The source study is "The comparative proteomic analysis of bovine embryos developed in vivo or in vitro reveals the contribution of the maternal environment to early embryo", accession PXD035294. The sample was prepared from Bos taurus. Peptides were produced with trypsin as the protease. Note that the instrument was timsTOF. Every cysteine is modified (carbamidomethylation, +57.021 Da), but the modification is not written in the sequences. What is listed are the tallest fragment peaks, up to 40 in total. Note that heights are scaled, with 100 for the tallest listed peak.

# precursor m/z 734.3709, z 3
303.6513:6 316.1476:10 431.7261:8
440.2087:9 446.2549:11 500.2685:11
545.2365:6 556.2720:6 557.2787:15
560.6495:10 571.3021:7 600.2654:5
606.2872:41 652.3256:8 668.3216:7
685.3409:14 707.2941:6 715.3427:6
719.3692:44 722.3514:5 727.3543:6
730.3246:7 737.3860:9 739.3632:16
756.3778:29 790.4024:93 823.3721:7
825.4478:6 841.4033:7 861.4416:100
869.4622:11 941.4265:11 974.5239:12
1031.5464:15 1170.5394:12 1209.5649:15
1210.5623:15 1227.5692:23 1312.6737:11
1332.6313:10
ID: SLDLAANALGDEGIAALCEGLK
Confidence in the match: near certain
Elemental formula: C93H157N25O34S | Error: -6.2 ppm | Bond coverage: 13 of 21 | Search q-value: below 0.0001 | Order not shown by the fragments: S1-D3, L4-A5, G10-E12, E19-K22
Peak identities:
303.6513 y5++
316.1476 b3
446.2549 y4
500.2685 b5
571.3021 b6
606.2872 y5
668.3216 b7-NH3
685.3409 b7
719.3692 y6
739.3632 b8-NH3
756.3778 b8
790.4024 y7
861.4416 y8
869.4622 b9
974.5239 y9
1031.5464 y10
1170.5394 b12
1209.5649 b13-H2O
1210.5623 b13-NH3
1227.5692 b13
1332.6313 y13